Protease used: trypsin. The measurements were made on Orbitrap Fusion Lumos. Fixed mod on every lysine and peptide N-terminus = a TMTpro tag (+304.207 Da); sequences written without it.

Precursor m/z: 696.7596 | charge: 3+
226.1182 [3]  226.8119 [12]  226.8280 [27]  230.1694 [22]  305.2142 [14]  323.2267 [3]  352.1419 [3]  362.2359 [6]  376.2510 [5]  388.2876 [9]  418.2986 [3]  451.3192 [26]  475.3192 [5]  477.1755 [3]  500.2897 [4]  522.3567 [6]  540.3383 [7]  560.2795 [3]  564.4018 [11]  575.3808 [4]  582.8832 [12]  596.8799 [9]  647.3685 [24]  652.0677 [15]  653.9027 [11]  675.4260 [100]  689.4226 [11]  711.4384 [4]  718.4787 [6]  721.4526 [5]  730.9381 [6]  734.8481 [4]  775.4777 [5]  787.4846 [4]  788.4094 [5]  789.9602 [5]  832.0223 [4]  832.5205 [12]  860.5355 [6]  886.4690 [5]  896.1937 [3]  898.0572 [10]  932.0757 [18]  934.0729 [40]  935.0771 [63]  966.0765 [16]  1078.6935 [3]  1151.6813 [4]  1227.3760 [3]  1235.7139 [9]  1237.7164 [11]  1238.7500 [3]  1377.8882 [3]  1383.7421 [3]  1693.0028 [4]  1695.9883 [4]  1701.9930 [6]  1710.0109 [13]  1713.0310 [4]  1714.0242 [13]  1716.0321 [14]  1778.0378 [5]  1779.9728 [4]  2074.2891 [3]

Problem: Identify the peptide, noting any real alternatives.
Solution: GIGDKINAM[Oxidation]LK (0.99)

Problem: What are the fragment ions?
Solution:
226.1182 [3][?]  226.8119 [12][?]  226.8280 [27][?]  230.1694 [22][?]  305.2142 [14][tag ion]  323.2267 [3][?]  352.1419 [3][?]  362.2359 [6][b1]  376.2510 [5][?]  388.2876 [9][?]  418.2986 [3][?]  451.3192 [26][y1]  475.3192 [5][b2]  477.1755 [3][?]  500.2897 [4][?]  522.3567 [6][?]  540.3383 [7][b5(2+)]  560.2795 [3][?]  564.4018 [11][y2]  575.3808 [4][?]  582.8832 [12][?]  596.8799 [9][b6(2+)]  647.3685 [24][b4]  652.0677 [15][?]  653.9027 [11][b7(2+)]  675.4260 [100][parent-CH4SO(3+)]  689.4226 [11][b8(2+)]  711.4384 [4][y3]  718.4787 [6][y4-CH4SO]  721.4526 [5][y7(2+)]  730.9381 [6][?]  734.8481 [4][?]  775.4777 [5][?]  787.4846 [4][?]  788.4094 [5][?]  789.9602 [5][?]  832.0223 [4][?]  832.5205 [12][y5-CH4SO]  860.5355 [6][?]  886.4690 [5][?]  896.1937 [3][?]  898.0572 [10][?]  932.0757 [18][?]  934.0729 [40][?]  935.0771 [63][?]  966.0765 [16][?]  1078.6935 [3][?]  1151.6813 [4][?]  1227.3760 [3][?]  1235.7139 [9][?]  1237.7164 [11][?]  1238.7500 [3][?]  1377.8882 [3][?]  1383.7421 [3][?]  1693.0028 [4][?]  1695.9883 [4][?]  1701.9930 [6][?]  1710.0109 [13][y10-NH3]  1713.0310 [4][?]  1714.0242 [13][?]  1716.0321 [14][?]  1778.0378 [5][?]  1779.9728 [4][?]  2074.2891 [3][?]

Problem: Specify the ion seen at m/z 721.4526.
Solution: The m/z 721.4526 peak is y7(2+), meaning the last 7 residues (KINAMLK), charge 2+.